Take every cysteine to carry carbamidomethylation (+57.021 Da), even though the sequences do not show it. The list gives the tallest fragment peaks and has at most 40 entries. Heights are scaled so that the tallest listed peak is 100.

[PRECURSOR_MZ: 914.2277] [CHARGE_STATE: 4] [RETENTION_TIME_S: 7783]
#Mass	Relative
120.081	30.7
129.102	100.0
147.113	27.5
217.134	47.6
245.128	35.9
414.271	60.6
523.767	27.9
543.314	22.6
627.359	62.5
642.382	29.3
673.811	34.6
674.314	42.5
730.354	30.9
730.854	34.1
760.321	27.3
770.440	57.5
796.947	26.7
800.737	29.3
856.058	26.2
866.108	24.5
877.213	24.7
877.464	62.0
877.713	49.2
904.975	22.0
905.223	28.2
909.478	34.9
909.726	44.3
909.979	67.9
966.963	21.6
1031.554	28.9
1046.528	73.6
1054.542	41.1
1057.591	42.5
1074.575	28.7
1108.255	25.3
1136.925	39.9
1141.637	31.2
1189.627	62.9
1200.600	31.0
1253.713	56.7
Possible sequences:
1. FPSTETATLAQKPSQDTEKPLEPVSTVQVEPAVK selected as M+1 (0.90)
Calculated mass: 3651.8883 Da
Explained intensity: 68%
Bond coverage: 12 of 33
Organism: Homo sapiens
Order not shown by the fragments: S3-K12, P13-E18, P20-E22, P23-V24, S25-V27, P31-V33
Fragment matches: y1-H2O (129.102) | precursor-NH3^4 M+1 (909.979) | y22^2 (1189.627) | y12^2 (627.359) | y33^4 M+1 (877.464) | y4 (414.271) | y7 (770.440) | y12 (1253.713) | y33^4 M+2 (877.713) | a2 (217.134) | precursor-NH3^4 (909.726) | y10 (1057.591) | y32^3 (1136.925) | b2 (245.128) | precursor-H2O^4 (909.478) | b22^2 (1200.600) | Imm-F (120.081) | y6 (642.382) | b22^3 (800.737) | y1 (147.113) | y15^2 (796.947) | y33^4 (877.213) | b24^3 (866.108) | y5 (543.314) | b18^2 (966.963)

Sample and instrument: Derived from Homo sapiens. Experimental condition: material: cells; strain: 143B.TK- and its rho0 derivative (mixed); method: SILAC labelling, Q Exactive; silac mix: rho0 cells versus parental 143B.TK- cells. Protease for the digest: trypsin. Method used for fragmentation: HCD.